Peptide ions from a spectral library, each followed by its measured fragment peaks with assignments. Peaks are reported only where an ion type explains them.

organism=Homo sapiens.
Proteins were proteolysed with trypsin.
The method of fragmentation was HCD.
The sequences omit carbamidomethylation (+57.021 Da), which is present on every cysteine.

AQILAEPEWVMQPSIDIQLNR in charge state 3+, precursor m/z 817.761
175.119 [6] <y1>
183.076 [7] <b2-NH3>
185.092 [5] <int PS>
185.128 [3] <int LA>
199.180 [3] <int IL-CO>
200.103 [36] <b2>
201.088 [5] <int AE>
201.124 [3] <int SI>
227.103 [12] <int EP>
227.175 [4] <int IL>
228.134 [3] <int LN>
242.150 [3] <int QI>
260.106 [8] <int MQ>
286.154 [3] <int WV>
289.161 [4] <y2>
313.187 [18] <b3>
402.247 [4] <y3>
413.181 [14] <int PEW>
426.269 [5] <b4>
497.309 [4] <b5>
512.251 [11] <int PEWV>
528.298 [10] <y9++>
530.305 [8] <y4>
583.321 [5] <y10-H2O++>
626.353 [11] <b6>
643.390 [16] <y5>
758.418 [14] <y6>
771.349 [8] <int PEWVMQ>
852.447 [5] <b8>
871.508 [7] <y7>
958.534 [12] <y8>
1037.574 [3] <y9-H2O>
1038.536 [11] <b9>
1055.584 [100] <y9>
1137.589 [5] <b10>
1165.623 [4] <y10-H2O>
1166.620 [10] <y10-NH3>
1183.648 [10] <y10>
1297.661 [3] <y11-NH3>
1314.682 [16] <y11>
1413.755 [5] <y12>
Est. probability: 99%

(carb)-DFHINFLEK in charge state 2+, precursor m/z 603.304
102.055 [20] <imm. E>
110.072 [100] <imm. H>
120.081 [97] <imm. F>
129.102 [68] <y1-H2O>
130.086 [54] <y1-NH3>
147.113 [67] <y1>
215.139 [15] <int LE-CO>
223.156 [8] <int HI-CO>
228.134 [9] <int IN>
233.165 [6] <int FL-CO>
243.134 [12] <int LE>
251.150 [9] <int HI>
257.140 [10] <int FH-CO>
258.145 [42] <y2-H2O>
261.159 [4] <int FL>
262.118 [8] <int NF>
276.156 [25] <y2>
285.134 [26] <int FH>
375.202 [21] <int INF>
389.240 [12] <y3>
398.217 [7] <int FHI>
415.174 [11] <a3>
443.167 [55] <b3>
450.751 [55] <y7++>
504.247 [5] <int NFLE>
512.262 [14] <int FHIN>
524.285 [32] <y8++>
536.308 [10] <y4>
556.250 [20] <b4>
594.790 [11] <parent-NH3++>
633.330 [6] <y5-NH3>
650.351 [39] <y5>
670.294 [29] <b5>
763.435 [63] <y6>
789.365 [8] <a6>
800.341 [6] <b6-NH3>
817.362 [33] <b6>
900.491 [20] <y7>
913.425 [4] <b7-NH3>
930.450 [7] <b7>
1059.494 [5] <b8>
Est. probability: 99%

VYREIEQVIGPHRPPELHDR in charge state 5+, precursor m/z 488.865
110.072 [15] <imm. H>
136.076 [38] <imm. Y>
157.109 [5] <y1-H2O>
175.120 [58] <y1>
235.120 [5] <int PH>
235.145 [12] <a2>
240.099 [17] <int EQ-H2O>
258.108 [4] <int EQ>
320.174 [4] <int YR>
418.556 [20] <y10+++>
427.203 [6] <y3>
437.564 [31] <y11+++>
448.241 [5] <int GPHR>
475.259 [14] <y12+++>
510.270 [24] <y8++>
520.294 [5] <a4>
528.281 [5] <int REIE>
540.289 [20] <y4>
548.287 [20] <b4>
562.305 [7] <int YREI>
570.300 [5] <y9-NH3++>
578.806 [19] <y9++>
579.310 [21] <y9++ iso1>
618.814 [4] <y10-NH3++>
627.327 [33] <y10++>
633.372 [6] <a5>
634.329 [23] <b16+++>
646.838 [5] <y11-H2O++>
647.336 [11] <y11-NH3++>
655.843 [100] <y11++>
661.369 [12] <b5>
689.327 [6] <int PPELHD>
712.389 [52] <y12++>
761.922 [12] <y13++>
790.414 [21] <b6>
863.449 [33] <y7>
901.456 [4] <b7-NH3>
918.482 [26] <b7>
Est. probability: 99%

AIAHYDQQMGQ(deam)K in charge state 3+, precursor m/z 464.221
110.072 [25] <imm. H>
129.103 [20] <y1-H2O>
130.087 [15] <y1-NH3>
136.076 [5] <imm. Y>
147.114 [21] <y1>
157.135 [100] <a2>
181.110 [18] <int AH-CO>
185.130 [14] <b2>
187.073 [7] <int GQ(deam)>
189.071 [4] <int MG>
209.105 [97] <int AH>
244.095 [2] <int DQ>
258.147 [10] <y2-H2O>
273.136 [5] <int HY-CO>
276.157 [3] <y2>
279.098 [3] <int YD>
301.132 [9] <int HY>
315.169 [3] <y3-H2O>
318.114 [6] <int MGQ(deam)>
322.190 [7] <int IAH>
333.179 [32] <y3>
365.233 [4] <a4>
372.169 [22] <int AHY>
393.227 [7] <b4>
407.158 [3] <int YDQ>
416.159 [9] <int HYD>
446.173 [2] <int QMGQ(deam)>
487.197 [20] <int AHYD>
535.218 [3] <int YDQQ>
544.219 [3] <int HYDQ>
559.246 [2] <y9-H2O++>
559.736 [4] <y9-NH3++>
568.249 [9] <y9++>
575.254 [16] <y5-NH3>
592.283 [5] <y5>
595.256 [3] <y10-NH3++>
603.768 [5] <y10++>
671.321 [11] <b6>
703.313 [33] <y6-NH3>
720.340 [7] <y6>
799.378 [5] <b7>
818.344 [4] <y7-NH3>
835.369 [13] <y7>
927.438 [3] <b8>
980.422 [5] <y8-H2O>
981.408 [11] <y8-NH3>
998.432 [37] <y8>
Est. probability: 99%